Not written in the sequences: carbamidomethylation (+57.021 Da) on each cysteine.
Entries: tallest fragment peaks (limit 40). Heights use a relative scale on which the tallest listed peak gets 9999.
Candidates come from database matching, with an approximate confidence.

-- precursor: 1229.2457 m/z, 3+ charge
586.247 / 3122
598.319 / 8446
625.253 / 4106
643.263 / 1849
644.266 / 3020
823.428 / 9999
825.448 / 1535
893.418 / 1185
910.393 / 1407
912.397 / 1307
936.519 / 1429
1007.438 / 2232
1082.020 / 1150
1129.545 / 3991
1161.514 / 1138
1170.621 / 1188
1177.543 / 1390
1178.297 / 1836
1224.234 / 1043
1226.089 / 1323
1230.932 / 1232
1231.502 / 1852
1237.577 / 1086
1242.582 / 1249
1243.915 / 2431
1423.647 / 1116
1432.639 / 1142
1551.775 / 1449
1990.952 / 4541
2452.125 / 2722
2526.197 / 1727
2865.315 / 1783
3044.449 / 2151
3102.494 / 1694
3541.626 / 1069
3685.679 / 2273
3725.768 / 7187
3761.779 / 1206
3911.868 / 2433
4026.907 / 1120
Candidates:
* TGDSGPAGPP[+15.9949]GPPGPP[+15.9949]GP[+15.9949]PGPPSGGYDFSFLPQPPQEK (prob. 20%)
* TGDSGPAGPP[+15.9949]GPPGP[+15.9949]PGPP[+15.9949]GPPSGGYDFSFLPQPPQEK (prob. 20%)
Measured neutral mass: 3684.715 Da
Labelled peaks (best match): y(5) at 598.319, y(7) at 823.428, y(8) at 936.519, y(10) at 1170.621, y(18) at 1990.952, y(21)²⁺ at 1129.545, b(7) at 586.247, b(8) at 643.263, b(11) at 910.393, b(12) at 1007.438, b(14) at 1161.514, b(8)-H2O at 625.253

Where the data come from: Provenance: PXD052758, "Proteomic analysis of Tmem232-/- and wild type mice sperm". Species: Mus musculus. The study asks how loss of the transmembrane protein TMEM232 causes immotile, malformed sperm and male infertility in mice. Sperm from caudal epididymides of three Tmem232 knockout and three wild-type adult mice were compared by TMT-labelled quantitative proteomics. The sample: material: sperm from caudal epididymis; time: 8 weeks old; multiplexed genotypes: Tmem232 knockout and wild type. Digestion was done with trypsin. Measured on timsTOF Pro. Charge deconvolution was applied to those fragments whose charge was readable.